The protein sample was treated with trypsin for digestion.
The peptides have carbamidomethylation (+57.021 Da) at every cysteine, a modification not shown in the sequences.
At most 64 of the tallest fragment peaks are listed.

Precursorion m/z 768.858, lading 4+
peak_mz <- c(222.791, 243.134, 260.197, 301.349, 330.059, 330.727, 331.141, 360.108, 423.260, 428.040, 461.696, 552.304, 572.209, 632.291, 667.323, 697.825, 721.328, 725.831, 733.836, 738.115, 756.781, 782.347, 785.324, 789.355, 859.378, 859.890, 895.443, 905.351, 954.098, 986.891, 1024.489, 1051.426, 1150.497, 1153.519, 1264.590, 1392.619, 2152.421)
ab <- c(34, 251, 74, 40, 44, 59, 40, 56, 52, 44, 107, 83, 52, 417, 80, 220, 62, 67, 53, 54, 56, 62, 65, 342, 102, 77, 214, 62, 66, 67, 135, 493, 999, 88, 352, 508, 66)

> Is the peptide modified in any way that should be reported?
Yes. Mods: oxidation on M2.

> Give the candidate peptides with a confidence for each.
HM(ox)TADAAAHEVIEGQASALEELDDEYLK, 99%

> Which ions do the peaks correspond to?
m/z 1150.497: b11
m/z 1392.619: b13
m/z 1051.426: b10
m/z 632.291: b12++
m/z 789.355: b15++
m/z 243.134: internal-IE
m/z 895.443: y7
m/z 1024.489: y8
m/z 461.696: b9++
m/z 859.378: b17-H2O++
m/z 1153.519: y9
m/z 552.304: y4
m/z 667.323: y5
m/z 260.197: y2
m/z 785.324: b8
m/z 721.328: b8-CH4SO
m/z 782.347: y6
m/z 423.260: y3
m/z 572.209: b5

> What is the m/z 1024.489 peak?
The ion at m/z 1024.489 is y8, corresponding to the last 8 residues (ELDDEYLK), charge 1+.

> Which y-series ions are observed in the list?
y2, y3, y4, y5, y6, y7, y8 and y9.

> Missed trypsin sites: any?
No.